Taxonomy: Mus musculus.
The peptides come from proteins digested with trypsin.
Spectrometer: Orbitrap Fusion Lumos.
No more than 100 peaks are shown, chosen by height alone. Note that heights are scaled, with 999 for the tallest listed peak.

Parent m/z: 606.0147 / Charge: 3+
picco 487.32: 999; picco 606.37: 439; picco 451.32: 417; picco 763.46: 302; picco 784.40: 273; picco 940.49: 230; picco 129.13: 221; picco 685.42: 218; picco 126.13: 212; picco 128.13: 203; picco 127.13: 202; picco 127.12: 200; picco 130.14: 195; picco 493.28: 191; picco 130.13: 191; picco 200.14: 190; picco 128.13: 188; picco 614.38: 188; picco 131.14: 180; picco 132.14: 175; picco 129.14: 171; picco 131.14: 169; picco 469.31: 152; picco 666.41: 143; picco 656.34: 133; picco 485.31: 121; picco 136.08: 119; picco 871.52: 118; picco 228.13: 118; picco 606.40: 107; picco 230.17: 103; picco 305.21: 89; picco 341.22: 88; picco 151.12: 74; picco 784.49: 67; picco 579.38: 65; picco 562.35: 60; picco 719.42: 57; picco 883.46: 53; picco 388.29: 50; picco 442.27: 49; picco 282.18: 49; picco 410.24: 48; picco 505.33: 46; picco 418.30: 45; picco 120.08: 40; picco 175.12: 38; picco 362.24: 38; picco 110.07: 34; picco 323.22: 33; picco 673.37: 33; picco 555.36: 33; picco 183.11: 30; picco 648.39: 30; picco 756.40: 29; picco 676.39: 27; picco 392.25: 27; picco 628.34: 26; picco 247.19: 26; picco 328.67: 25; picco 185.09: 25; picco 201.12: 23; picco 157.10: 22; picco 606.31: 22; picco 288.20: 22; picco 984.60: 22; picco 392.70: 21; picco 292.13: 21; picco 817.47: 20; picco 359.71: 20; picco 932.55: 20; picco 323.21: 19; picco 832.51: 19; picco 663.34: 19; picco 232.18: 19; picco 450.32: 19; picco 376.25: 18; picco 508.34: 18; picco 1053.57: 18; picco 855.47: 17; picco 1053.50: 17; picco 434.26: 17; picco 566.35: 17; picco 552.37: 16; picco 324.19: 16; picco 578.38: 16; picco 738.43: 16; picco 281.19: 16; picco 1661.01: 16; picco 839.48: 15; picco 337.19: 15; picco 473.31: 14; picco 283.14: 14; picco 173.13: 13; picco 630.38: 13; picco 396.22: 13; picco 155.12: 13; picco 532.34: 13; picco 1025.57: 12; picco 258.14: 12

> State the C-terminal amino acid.
That is lysine (K).

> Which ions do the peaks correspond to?
451.32 -> y(1)+, 763.46 -> y(4)+, 784.40 -> b(4)+, 940.49 -> b(6)+, 129.13 -> reporter, 126.13 -> reporter, 128.13 -> reporter, 127.13 -> reporter, 127.12 -> reporter, 130.14 -> reporter, 493.28 -> b(2)+, 130.13 -> reporter, 128.13 -> reporter, 131.14 -> reporter, 132.14 -> reporter, 129.14 -> reporter, 131.14 -> reporter, 666.41 -> y(3)+, 656.34 -> b(3)+, 136.08 -> Y immonium, 305.21 -> cleaved tag, 579.38 -> y(2)+, 562.35 -> y(2)-NH3+, 883.46 -> b(5)+, 362.24 -> b(1)+, 756.40 -> a(4)+, 628.34 -> a(3)+, 1053.57 -> b(7)+, 855.47 -> a(5)+, 1025.57 -> a(7)+

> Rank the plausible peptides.
[+304.2071]-GMYQVGLPSQK[+304.2071] 99%

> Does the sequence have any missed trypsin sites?
There are none.

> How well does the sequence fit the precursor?
With a calculated m/z of 606.0143, the error comes to +0.7 ppm.

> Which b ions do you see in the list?
b1, b2, b3, b4, b5, b6 and b7.

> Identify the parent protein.
UDP-N-acetylhexosamine pyrophosphorylase-like protein 1 (Uap1l1, Q3TW96), residues 126 to 136.